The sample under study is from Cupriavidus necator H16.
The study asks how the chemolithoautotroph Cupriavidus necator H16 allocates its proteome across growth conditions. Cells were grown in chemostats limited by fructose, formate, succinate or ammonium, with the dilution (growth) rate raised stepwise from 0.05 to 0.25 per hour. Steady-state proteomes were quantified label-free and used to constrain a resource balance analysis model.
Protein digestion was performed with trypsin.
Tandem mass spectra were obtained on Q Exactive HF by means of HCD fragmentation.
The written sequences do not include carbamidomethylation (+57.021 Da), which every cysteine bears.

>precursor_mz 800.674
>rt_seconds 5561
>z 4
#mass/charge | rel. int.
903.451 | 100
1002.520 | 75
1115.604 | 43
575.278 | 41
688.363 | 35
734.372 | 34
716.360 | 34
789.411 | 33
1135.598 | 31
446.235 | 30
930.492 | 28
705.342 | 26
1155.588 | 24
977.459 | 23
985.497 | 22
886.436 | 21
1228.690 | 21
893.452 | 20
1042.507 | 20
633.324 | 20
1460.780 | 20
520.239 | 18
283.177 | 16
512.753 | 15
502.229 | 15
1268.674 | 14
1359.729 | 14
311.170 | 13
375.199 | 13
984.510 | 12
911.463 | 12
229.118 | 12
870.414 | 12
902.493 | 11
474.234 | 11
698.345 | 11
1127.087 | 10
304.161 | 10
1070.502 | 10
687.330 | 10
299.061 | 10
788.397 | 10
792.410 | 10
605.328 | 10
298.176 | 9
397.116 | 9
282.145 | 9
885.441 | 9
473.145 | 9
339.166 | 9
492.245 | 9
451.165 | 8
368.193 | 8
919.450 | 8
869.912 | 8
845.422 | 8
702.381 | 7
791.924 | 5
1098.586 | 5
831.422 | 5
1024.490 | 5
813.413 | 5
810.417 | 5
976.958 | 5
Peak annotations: {"903.45": "y8", "1002.52": "y9", "1115.60": "y10", "575.28": "y5", "688.36": "y6", "734.37": "b7", "716.36": "b7-H2O", "789.41": "y7", "1135.60": "y22 2+", "446.24": "y4", "930.49": "b9", "985.50": "y9-NH3", "1228.69": "y11", "633.32": "b6", "1460.78": "y13", "520.24": "b5", "502.23": "b5-H2O", "1359.73": "y12", "311.17": "internal VPGG", "375.20": "y3", "984.51": "y9-H2O", "229.12": "b2", "902.49": "a9", "1127.09": "y22-NH3 2+", "304.16": "y2", "605.33": "a6", "298.18": "internal TPV", "282.15": "b3-H2O", "885.44": "y8-H2O", "339.17": "b4-H2O", "492.25": "a5", "368.19": "internal PGGVG", "1098.59": "y10-NH3", "831.42": "b8", "813.41": "b8-H2O"}
Putative peptide: EVAGYITPVPGGVGPMTITMLLVNTLEAAER, probability 99%
Theoretical neutral mass: 3198.6669 Da
Share of listed intensity explained: 69%
Backbone bonds with an ion: 18 of 30
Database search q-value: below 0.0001